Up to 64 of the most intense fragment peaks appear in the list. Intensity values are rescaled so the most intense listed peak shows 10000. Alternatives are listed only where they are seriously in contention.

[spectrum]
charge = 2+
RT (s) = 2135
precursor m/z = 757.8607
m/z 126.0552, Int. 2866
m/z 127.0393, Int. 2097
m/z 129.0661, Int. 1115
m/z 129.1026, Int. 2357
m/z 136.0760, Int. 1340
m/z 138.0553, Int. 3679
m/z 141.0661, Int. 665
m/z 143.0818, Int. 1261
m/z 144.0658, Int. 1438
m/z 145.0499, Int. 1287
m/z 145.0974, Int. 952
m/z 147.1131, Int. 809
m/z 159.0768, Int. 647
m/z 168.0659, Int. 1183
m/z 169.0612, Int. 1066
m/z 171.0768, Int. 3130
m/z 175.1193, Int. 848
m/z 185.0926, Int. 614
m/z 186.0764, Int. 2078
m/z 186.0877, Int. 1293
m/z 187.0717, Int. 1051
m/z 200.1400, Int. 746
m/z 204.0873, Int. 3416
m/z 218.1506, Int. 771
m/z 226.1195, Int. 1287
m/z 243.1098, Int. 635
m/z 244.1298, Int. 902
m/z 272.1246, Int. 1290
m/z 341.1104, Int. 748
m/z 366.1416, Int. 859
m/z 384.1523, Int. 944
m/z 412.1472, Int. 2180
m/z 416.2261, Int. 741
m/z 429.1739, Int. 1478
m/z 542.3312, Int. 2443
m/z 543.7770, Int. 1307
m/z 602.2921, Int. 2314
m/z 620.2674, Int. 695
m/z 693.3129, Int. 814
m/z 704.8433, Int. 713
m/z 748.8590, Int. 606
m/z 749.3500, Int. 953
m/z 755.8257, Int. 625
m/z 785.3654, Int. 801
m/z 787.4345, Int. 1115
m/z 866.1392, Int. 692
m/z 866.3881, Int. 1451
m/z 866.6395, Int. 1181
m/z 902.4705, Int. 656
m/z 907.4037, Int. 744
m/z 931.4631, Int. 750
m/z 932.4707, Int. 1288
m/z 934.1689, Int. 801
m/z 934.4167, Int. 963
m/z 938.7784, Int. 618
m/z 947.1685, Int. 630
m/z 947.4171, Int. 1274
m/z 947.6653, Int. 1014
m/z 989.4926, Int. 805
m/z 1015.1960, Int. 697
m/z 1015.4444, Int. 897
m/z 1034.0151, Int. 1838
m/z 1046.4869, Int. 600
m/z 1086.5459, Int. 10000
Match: AGNGEPSDGSTPQVAK
Probability correct: 99%
Formula: C61H99N19O26
Precursor mass error: +3.9 ppm
Matched intensity: 31%
Cleavages seen: 8 of 15
Stretches of unproven order: A1-G2, G4-E5, S7-D8, G9-T11, P12-V14
Ion assignments: 147.1131 y1 +K; 218.1506 y2 +A; 542.3312 y5 +PQV; 787.4345 y8 +GST; 989.4926 y10 +SD; 1086.5459 y11 +P; 543.7770 y11++; 129.0661 b2 +AG; 243.1098 b3 +N; 429.1739 b5 +GE; 129.1026 y1-H2O; 200.1400 y2-H2O; 412.1472 b5-NH3; 748.8590 precursor-H2O++; 749.3500 precursor-NH3++

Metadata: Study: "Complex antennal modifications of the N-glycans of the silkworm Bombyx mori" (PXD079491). organism=Bombyx mori. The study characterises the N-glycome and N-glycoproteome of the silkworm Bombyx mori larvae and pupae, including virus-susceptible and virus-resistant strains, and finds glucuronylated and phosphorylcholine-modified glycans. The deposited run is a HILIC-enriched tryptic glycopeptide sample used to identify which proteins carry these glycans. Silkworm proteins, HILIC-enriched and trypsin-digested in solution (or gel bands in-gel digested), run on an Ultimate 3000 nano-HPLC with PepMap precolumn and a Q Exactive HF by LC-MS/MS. The sample: extract: HILIC glycopeptide enrichment, trypsin in-solution digest. Cleavage enzyme: trypsin. Instrument: Q Exactive HF (fragmentation by HCD).